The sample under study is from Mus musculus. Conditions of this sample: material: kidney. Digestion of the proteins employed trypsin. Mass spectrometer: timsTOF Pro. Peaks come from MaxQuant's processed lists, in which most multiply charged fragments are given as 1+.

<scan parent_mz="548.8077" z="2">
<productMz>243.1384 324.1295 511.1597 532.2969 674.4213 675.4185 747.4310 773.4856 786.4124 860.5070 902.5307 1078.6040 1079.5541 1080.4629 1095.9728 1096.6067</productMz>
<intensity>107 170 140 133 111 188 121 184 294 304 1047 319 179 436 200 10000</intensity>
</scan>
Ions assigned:
324.1295: b(3)
674.4213: y(5)
773.4856: y(6)
902.5307: y(7)
1096.6067: parent
Peptide call: GHEVK[Lactyl]LVSR
Est. probability: 40%
Could also be: something else 60%